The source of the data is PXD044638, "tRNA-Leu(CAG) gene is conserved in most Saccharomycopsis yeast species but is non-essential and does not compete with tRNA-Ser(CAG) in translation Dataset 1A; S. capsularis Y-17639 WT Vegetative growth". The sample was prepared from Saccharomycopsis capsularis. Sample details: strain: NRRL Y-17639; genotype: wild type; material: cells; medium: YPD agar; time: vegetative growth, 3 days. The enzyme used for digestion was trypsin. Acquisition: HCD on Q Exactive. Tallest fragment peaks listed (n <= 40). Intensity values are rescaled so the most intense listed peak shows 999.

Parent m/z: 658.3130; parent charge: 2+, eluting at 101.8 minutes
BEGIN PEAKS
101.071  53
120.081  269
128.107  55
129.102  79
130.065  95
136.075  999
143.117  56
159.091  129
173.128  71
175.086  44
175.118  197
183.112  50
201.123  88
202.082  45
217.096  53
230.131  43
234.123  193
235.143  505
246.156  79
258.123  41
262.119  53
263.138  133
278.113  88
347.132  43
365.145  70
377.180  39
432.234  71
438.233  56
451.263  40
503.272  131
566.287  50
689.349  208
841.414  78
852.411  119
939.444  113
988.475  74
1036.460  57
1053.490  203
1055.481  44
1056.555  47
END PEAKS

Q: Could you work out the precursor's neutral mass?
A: 1314.611 Da, calculated as (m/z − 1.00728) × 2.

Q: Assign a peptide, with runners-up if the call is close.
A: VYNSYWAWAR, 99%

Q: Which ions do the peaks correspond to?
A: 136.08 (imm Y), 159.09 (imm W), 175.12 (y1), 202.08 (internal NS), 235.14 (a2), 246.16 (y2), 258.12 (internal WA), 263.14 (b2), 278.11 (internal YN), 347.13 (internal YNS-18), 365.15 (internal YNS), 377.18 (b3), 432.23 (y3), 503.27 (y4), 689.35 (y5), 852.41 (y6), 939.44 (y7), 1036.46 (y8-17), 1053.49 (y8)

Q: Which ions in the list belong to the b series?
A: b2 and b3.

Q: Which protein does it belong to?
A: Fatty acid synthase subunit alpha (DASC09_027220, A0AAV5QKT0, Saccharomycopsis crataegensis), residues 578 to 587.

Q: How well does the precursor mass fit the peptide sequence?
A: Theoretical m/z 658.3146; mass error -2.4 ppm.

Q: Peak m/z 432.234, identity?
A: m/z 432.234 represents y3, namely the last 3 residues (WAR), charge 1+.